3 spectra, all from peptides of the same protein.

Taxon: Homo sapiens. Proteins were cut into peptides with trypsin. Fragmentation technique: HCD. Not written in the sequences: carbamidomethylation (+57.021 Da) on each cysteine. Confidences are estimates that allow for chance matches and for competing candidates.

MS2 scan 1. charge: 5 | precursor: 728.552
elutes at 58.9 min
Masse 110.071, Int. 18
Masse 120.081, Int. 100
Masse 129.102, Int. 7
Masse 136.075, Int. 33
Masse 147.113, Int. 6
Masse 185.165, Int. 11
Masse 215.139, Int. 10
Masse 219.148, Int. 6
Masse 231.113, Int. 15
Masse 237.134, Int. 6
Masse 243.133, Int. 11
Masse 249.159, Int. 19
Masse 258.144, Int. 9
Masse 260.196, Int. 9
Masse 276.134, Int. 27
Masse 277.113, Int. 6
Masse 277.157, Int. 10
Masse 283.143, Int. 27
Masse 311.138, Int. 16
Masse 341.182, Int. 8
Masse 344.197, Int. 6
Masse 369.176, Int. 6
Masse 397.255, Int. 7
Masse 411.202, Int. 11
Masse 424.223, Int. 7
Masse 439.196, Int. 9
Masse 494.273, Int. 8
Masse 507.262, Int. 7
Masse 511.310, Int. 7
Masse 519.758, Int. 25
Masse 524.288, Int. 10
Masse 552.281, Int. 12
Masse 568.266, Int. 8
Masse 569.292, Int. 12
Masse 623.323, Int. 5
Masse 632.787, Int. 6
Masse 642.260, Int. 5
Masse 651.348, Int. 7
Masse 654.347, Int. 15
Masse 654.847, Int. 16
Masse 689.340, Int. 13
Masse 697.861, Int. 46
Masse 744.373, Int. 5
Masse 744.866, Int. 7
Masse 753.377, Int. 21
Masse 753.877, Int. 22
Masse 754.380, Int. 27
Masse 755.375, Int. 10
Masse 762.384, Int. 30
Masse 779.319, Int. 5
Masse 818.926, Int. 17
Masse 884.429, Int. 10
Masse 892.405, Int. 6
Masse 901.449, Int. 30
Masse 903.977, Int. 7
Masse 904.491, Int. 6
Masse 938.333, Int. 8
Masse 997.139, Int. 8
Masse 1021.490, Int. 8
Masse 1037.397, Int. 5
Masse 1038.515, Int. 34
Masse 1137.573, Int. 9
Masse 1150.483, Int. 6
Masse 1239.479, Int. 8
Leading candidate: GAFYLVFEYMDHDLMGLLESGLVHFNENHIK - 99%
Assignments: 120.081 (immonium F); 697.861 (y12 2+); 1038.515 (y8); 136.075 (immonium Y); 901.449 (y7); 762.384 (y13 2+); 754.380 (y6); 276.134 (b3); 283.143 (int FY-CO); 519.758 (y8 2+); 753.877 (y13-H2O 2+ isotope); 753.377 (y13-H2O 2+); 110.071 (immonium H); 818.926 (y14 2+); 311.138 (int FY); 654.847 (y11 2+ isotope); 654.347 (y11 2+); 569.292 (y9 2+); 552.281 (b5); 243.133 (int LE); 411.202 (a4); 215.139 (int LE-CO); 884.429 (y7-NH3); 524.288 (a5); 258.144 (int SGL); 1137.573 (y9); 260.196 (y2); 439.196 (b4); 494.273 (y4-NH3); 1021.490 (y8-NH3); 424.223 (int FYL); 903.977 (y16 2+); 397.255 (y3); 129.102 (y1-H2O); 651.348 (b6); 237.134 (int VH); 147.113 (y1)

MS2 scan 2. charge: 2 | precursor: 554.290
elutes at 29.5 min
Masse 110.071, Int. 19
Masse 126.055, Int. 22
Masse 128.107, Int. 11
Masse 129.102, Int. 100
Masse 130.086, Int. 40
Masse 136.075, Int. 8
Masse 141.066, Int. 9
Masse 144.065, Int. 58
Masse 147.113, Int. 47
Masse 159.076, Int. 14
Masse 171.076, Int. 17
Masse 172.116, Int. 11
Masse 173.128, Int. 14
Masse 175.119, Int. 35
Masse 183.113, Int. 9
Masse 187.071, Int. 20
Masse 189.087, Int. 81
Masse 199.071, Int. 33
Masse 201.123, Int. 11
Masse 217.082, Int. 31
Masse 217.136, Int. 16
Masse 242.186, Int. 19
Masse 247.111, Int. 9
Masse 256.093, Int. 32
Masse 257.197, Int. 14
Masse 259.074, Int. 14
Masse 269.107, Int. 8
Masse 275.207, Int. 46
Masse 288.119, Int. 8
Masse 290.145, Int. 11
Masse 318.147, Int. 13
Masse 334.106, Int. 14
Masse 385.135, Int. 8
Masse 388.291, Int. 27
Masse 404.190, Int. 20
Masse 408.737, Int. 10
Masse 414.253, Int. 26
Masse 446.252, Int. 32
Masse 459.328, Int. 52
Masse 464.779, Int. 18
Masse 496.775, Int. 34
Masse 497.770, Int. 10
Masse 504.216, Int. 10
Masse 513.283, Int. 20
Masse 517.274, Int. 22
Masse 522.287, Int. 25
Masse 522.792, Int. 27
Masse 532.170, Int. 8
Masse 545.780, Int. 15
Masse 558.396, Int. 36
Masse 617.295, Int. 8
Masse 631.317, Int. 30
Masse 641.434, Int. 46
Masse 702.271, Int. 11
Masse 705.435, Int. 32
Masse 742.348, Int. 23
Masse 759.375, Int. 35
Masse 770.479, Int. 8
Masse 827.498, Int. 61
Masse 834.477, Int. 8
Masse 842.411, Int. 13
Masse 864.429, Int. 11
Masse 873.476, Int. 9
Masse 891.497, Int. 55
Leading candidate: DTGEM[Oxidation]VALKK - 99%
Assignments: 129.102 (y1-H2O); 189.087 (a2); 827.498 (y8-CH4SO); 891.497 (y8); 459.328 (y4); 147.113 (y1); 641.434 (y6-CH4SO); 275.207 (y2); 130.086 (y1-NH3); 558.396 (y5); 496.775 (y9 2+); 199.071 (b2-H2O); 256.093 (b3-H2O); 705.435 (y6); 446.252 (y8 2+); 217.082 (b2); 522.792 (precursor-CH4SO 2+ isotope); 388.291 (y3); 414.253 (y8-CH4SO 2+); 522.287 (precursor-CH4SO 2+); 187.071 (int GE); 242.186 (int LK); 464.779 (y9-CH4SO 2+); 545.780 (precursor-NH3 2+); 159.076 (int TG); 257.197 (y2-H2O); 334.106 (int GEM[Oxidation]); 318.147 (int M[Oxidation]VA); 702.271 (b7-H2O); 408.737 (y7-H2O 2+); 247.111 (int M[Oxidation]V); 141.066 (int TG-H2O); 385.135 (b4-H2O); 288.119 (int TGE); 532.170 (b5-H2O); 834.477 (y7); 770.479 (y7-CH4SO)

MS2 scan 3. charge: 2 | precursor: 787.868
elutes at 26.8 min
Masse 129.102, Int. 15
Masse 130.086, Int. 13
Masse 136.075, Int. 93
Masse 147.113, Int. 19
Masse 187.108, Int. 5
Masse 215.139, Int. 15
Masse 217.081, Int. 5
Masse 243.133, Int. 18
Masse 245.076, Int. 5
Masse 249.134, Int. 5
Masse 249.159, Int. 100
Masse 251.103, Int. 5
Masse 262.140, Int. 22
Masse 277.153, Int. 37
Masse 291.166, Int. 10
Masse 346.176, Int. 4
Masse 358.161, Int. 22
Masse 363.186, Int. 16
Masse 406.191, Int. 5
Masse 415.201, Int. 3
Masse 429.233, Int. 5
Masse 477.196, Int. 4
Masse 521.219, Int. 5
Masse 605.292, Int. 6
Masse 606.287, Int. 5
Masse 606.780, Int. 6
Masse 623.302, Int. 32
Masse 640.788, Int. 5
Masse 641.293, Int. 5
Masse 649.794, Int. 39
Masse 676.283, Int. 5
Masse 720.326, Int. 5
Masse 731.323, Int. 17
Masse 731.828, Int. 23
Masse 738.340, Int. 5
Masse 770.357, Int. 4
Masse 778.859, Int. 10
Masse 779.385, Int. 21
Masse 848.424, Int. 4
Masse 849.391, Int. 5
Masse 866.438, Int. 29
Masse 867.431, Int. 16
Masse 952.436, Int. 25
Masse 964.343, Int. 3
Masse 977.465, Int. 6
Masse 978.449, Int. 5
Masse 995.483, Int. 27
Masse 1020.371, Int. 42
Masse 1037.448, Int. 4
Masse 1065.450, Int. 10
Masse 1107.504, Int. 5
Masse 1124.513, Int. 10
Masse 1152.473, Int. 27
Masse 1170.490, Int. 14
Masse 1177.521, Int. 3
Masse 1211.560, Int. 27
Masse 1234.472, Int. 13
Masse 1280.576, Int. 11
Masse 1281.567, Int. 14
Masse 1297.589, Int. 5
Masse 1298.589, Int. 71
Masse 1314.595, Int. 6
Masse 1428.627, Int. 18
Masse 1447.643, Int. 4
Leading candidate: LYSSEESRPYTN[Deamidated]K - 99%
Assignments: 249.159 (a2); 136.075 (immonium Y); 1298.589 (y11); 649.794 (y11 2+); 277.153 (b2); 623.302 (y5); 866.438 (y7); 1211.560 (y10); 995.483 (y8); 952.436 (b8); 731.828 (y12 2+ isotope); 262.140 (y2); 147.113 (y1); 1428.627 (b12); 731.323 (y12 2+); 363.186 (y3); 129.102 (y1-H2O); 1281.567 (y11-NH3); 130.086 (y1-NH3); 1280.576 (y11-H2O); 1124.513 (y9); 778.859 (precursor-H2O 2+); 605.292 (y5-H2O); 977.465 (y8-H2O); 606.780 (b10 2+); 978.449 (y8-NH3); 251.103 (int YS); 606.287 (y10 2+); 641.293 (y11-NH3 2+); 640.788 (y11-H2O 2+); 217.081 (int SE); 1107.504 (y9-NH3); 346.176 (b3-H2O); 477.196 (int PYTN[Deamidated]); 848.424 (y7-H2O)

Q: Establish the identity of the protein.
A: Cyclin-dependent kinase 13 (CDK13, Q14004).